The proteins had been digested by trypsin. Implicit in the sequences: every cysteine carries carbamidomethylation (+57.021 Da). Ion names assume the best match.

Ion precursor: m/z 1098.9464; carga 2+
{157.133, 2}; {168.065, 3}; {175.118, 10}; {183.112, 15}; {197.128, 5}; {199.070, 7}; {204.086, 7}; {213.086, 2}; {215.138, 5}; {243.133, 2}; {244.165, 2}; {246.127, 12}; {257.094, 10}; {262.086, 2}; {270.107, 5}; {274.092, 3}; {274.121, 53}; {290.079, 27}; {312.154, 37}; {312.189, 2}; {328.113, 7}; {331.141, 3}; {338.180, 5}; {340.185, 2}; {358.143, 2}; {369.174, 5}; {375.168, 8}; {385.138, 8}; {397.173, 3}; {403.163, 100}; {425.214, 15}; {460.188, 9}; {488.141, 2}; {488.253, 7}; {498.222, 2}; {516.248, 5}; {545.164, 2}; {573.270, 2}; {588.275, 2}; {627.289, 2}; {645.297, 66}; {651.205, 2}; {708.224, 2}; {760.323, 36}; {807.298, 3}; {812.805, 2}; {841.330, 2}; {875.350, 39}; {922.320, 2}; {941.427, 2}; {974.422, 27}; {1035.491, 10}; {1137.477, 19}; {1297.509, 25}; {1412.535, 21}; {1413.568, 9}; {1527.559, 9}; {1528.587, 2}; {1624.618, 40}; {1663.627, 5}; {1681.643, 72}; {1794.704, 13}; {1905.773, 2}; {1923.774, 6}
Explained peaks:
175.118  y1
338.180  y2
425.214  y3
588.275  y4
645.297  y5
760.323  y6
875.350  y7
974.422  y8
1137.477  y9
1297.509  y10
1412.535  y11
1527.559  y12
1624.618  y13
812.805  y13(2+)
1681.643  y14
841.330  y14(2+)
1794.704  y15
1923.774  y16
274.121  b2
403.163  b3
516.248  b4
573.270  b5
627.289  y5-H2O
1663.627  y14-H2O
1905.773  y16-H2O
246.127  a2
375.168  a3
488.253  a4
213.086  internal PD
215.138  internal EI-CO
243.133  internal EI
262.086  internal CE-CO
270.107  internal GPD
290.079  internal CE
328.113  internal PDD
488.141  internal PDDC
651.205  internal PDDCY
Match: LCEIGPDDCYVDDGYSYR
Confidence: firm, 99%
Mods: only the fixed ones
Formula: C93H133N23O35S2
Monoisotopic mass: 2195.8776 Da
Error: +0.3 ppm
Intensity explained: 81%
Backbone bonds with an ion: 16 of 17
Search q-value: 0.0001
Order not shown by the fragments: L1-C2